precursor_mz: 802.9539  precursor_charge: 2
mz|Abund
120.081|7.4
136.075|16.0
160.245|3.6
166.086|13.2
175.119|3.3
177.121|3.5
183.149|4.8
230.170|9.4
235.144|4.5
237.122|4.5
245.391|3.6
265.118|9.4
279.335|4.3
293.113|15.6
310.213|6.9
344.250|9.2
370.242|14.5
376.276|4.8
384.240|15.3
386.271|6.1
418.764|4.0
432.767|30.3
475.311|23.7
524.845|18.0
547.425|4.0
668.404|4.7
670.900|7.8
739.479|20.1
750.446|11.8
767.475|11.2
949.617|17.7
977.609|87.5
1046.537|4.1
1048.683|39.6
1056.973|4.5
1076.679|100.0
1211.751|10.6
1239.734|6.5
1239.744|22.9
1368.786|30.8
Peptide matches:
- (tmt)-RPQGVPLVYEAF 99%
Chemical formula: C73[13C]4H118N17[15N]O19 | Precursor error: +0.5 ppm | Intensity explained: 77% | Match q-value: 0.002
Labelled peaks: 120.081 imm(F), 136.075 imm(Y), 166.086 y1, 230.170 tag ion, 237.122 y2, 265.118 int YE-28, 293.113 int YE, 310.213 int VPL, 386.271 b1, 432.767 b6^2+, 668.404 b4, 739.479 a5, 750.446 b5-17, 767.475 b5, 949.617 a7, 977.609 b7, 1048.683 a8, 1076.679 b8, 1211.751 a9, 1239.744 b9, 1368.786 b10

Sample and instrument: Organism: Canis lupus familiaris. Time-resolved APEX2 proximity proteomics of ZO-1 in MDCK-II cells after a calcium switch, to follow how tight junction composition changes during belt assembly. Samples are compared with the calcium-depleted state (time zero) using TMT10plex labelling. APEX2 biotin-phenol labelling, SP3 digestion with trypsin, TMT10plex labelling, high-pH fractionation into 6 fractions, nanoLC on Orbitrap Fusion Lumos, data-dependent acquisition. Sample details: strain: MDCK-II. Protease: trypsin. Instrument: Orbitrap Fusion Lumos.